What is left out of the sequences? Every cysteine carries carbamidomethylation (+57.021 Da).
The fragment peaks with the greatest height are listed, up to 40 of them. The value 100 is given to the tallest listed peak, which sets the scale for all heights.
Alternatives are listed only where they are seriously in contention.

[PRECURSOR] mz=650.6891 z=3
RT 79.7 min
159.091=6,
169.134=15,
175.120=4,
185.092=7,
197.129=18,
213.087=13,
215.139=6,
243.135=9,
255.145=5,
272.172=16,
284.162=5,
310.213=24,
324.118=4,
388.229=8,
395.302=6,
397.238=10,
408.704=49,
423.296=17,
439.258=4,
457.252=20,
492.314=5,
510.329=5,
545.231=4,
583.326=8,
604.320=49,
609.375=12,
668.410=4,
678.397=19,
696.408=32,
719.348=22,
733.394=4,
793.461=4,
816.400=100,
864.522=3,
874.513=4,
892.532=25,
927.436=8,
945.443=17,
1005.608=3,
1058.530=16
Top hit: PVLIWSPVIEPDFGQPR (confidence 0.99)
Mods: none | Precursor mass error: +2.2 ppm | Bond coverage: 14 of 16 | From protein: Carboxylic ester hydrolase (PSYICH_LOCUS3171, A0A9P0CPX3) | Organism: Psylliodes chrysocephalus | Order not shown by the fragments: P1-V2, G14-Q15
Matched peaks:
159.091  immonium W
169.134  a2
175.120  y1
185.092  int SP
197.129  b2
213.087  int PD
215.139  int IE-CO
243.135  int IE
255.145  y2-NH3
272.172  y2
284.162  int SPV
310.213  b3
395.302  a4
408.704  y7++
423.296  b4
439.258  int PVIE
457.252  y4
604.320  y5
609.375  b5
668.410  a6
678.397  b6-H2O
696.408  b6
719.348  y6
793.461  b7
816.400  y7
874.513  b8-H2O
892.532  b8
927.436  y8-H2O
945.443  y8
1005.608  b9
1058.530  y9

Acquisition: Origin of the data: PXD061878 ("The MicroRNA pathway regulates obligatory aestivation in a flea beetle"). The sample was obtained from Psylliodes chrysocephalus. Experimental condition: material: whole body, adult females (pool of 4). Enzymatic digestion was performed using trypsin. Mass spectrometer Q Exactive, fragmentation HCD.